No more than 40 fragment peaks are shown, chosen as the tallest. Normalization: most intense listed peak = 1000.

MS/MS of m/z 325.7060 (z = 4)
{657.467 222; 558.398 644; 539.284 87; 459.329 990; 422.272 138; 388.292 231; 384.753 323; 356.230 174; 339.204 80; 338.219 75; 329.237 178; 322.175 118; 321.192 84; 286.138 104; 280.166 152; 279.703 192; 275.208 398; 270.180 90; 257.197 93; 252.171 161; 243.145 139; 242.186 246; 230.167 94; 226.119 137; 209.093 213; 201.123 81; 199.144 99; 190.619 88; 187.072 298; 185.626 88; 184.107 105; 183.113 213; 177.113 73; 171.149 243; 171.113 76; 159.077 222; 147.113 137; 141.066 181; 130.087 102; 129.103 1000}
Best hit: NKLTGEVVALKK (secure)
Molecular formula: C58H106N16O17
Calculated mass: 1298.7922 Da
Bonds covered: 9 of 11
Protein: Cyclin-dependent kinase 2 (CDK2, P24941)
Position in protein: 23-34
Protein's organism: Homo sapiens
Neutral mass: 1298.795 Da
Annotation: 129.103: y1-H2O+; 130.087: y1-NH3+; 141.066: internal TG-H2O; 147.113: y1+; 159.077: internal TG; 171.113: internal VA; 171.149: internal VV-CO; 187.072: internal GE; 199.144: internal VV; 226.119: b2-NH3+; 230.167: y4++; 242.186: internal KL; 243.145: b2+; 257.197: y2-H2O+; 270.180: internal VVA; 275.208: y2+; 279.703: y5++; 286.138: internal GEV; 322.175: b6++; 329.237: y6++; 338.219: b3-H2O+; 339.204: b3-NH3+; 356.230: b3+; 384.753: y7-H2O++; 388.292: y3+; 422.272: y8++; 459.329: y4+; 558.398: y5+; 657.467: y6+

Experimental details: Origin (species): Homo sapiens. Digestion enzyme: trypsin. Tandem mass spectra were obtained by HCD.